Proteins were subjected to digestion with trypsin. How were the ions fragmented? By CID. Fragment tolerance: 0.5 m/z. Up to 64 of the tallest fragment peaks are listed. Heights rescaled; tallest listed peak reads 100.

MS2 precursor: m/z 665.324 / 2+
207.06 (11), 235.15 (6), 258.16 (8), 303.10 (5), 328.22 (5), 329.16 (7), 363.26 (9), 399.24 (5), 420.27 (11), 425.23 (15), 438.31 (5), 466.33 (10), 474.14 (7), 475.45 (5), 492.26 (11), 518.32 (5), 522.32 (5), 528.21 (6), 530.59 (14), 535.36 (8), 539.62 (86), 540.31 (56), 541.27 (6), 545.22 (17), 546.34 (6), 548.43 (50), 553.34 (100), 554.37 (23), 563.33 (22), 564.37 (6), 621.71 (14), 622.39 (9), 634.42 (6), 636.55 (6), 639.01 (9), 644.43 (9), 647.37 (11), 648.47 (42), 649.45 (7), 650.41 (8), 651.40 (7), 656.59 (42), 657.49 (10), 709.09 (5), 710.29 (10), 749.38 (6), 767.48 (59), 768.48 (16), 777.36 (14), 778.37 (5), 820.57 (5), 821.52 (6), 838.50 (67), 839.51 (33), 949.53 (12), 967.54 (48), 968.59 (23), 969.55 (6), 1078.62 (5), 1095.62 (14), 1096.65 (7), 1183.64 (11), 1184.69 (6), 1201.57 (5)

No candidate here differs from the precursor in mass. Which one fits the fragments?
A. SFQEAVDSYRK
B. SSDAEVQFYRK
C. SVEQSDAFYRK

(A)
A count of matched b and y ions gives 15 for A, 6 for B and 4 for C.

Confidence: 0.99
Annotated peaks:
466.33: y3
553.34: y4
767.48: y6
838.50: y7
967.54: y8
1095.62: y9
548.43: y9²⁺
235.15: b2
363.26: b3
492.26: b4
563.33: b5
777.36: b7
1183.64: b10
650.41: y5-H2O
820.57: y7-H2O
821.52: y7-NH3
949.53: y8-H2O
1078.62: y9-NH3
474.14: b4-H2O
545.22: b5-H2O
644.43: b6-H2O
207.06: a2
634.42: a6
656.59: prec-H2O²⁺
554.37: y4 isotope
564.37: b5 isotope
768.48: y6 isotope
778.37: b7 isotope
839.51: y7 isotope
968.59: y8 isotope
1096.65: y9 isotope
1184.69: b10 isotope